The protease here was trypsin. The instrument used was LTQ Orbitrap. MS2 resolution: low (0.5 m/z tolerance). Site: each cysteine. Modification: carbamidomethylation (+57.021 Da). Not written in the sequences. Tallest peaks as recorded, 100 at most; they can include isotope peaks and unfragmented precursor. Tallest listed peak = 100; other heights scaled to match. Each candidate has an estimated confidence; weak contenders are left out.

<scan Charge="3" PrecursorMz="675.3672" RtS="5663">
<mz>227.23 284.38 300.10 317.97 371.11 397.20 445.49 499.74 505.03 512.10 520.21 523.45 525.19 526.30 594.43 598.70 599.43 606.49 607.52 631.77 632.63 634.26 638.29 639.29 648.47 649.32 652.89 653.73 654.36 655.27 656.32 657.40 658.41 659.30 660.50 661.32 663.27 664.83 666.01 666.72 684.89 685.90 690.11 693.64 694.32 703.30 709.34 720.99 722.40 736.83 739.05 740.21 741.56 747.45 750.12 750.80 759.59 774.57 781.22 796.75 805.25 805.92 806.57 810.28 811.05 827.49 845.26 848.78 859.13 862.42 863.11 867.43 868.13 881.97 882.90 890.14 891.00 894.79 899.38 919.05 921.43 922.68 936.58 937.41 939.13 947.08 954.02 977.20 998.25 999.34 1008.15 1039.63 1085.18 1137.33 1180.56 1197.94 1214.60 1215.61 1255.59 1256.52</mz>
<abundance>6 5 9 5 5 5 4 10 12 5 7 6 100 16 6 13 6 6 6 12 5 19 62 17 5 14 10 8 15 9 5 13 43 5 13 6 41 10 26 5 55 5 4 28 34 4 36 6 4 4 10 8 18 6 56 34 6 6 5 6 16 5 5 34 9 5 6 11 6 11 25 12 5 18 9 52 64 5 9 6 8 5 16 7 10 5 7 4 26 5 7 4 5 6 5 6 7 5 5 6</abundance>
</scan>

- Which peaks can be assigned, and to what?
  300.10,y2
371.11,y3
525.19,y5
638.29,y6
709.34,y7
899.38,y18^2
227.23,b2
397.20,b4
512.10,b5
867.43,b9
998.25,b10
499.74,b10^2
658.41,b13^2
694.32,b14^2
750.12,b15^2
863.11,b18^2
936.58,b19^2
921.43,y9-H2O
634.26,y13-H2O^2
805.25,y16-H2O^2
649.32,b13-H2O^2
684.89,b14-H2O^2
598.70,b12-H2O^2 or y12-H2O^2
810.28,y8 or b8
526.30,y5 iso1
639.29,y6 iso1
999.34,b10 iso1

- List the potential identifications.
  IIGLDQVAGMSETALPGAFK[Label:13C(6)]
Assignment confidence: 0.99
Other possibilities: -

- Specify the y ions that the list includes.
  y2, y3, y5, y6, y7 and y18.

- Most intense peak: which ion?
  That peak, m/z 525.19, is y5: the last 5 residues (PGAFK), charge 1+.